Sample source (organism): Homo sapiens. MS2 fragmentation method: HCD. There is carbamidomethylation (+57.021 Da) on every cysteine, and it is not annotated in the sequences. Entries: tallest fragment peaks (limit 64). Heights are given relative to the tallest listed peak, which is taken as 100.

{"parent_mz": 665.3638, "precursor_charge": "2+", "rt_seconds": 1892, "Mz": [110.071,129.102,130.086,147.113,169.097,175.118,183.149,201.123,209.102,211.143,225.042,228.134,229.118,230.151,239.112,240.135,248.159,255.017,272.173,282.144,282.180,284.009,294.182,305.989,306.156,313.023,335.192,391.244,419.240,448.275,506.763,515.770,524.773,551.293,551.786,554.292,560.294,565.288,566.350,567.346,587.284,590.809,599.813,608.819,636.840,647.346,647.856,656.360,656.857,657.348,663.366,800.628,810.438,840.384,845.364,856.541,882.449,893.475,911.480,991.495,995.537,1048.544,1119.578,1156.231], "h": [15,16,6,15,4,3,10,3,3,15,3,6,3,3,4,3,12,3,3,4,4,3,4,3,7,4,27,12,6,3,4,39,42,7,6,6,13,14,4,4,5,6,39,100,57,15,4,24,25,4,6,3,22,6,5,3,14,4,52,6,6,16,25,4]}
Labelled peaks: 147.113 = y1, 248.159 = y2, 335.192 = y3, 448.275 = y4, 663.366 = y6, 810.438 = y7, 911.480 = y8, 1048.544 = y9, 524.773 = y9++, 1119.578 = y10, 560.294 = y10++, 608.819 = y11++, 211.143 = b2, 282.180 = b3, 419.240 = b4, 882.449 = b8, 995.537 = b9, 129.102 = y1-H2O, 130.086 = y1-NH3, 230.151 = y2-H2O, 893.475 = y8-H2O, 515.770 = y9-H2O++, 551.293 = y10-H2O++, 551.786 = y10-NH3++, 599.813 = y11-H2O++, 183.149 = a2, 391.244 = a4, 656.360 = p-H2O++, 169.097 = int(PA), 201.123 = int(IS), 209.102 = int(AH), 228.134 = int(NI), 239.112 = int(HT), 306.156 = int(PAH), 110.071 = immonium H, 656.857 = p-H2O++ M+1
Assignment: IPAHTFTNISTK, 99%
Chemical formula: C60H96N16O18; Monoisotopic mass: 1328.7089 Da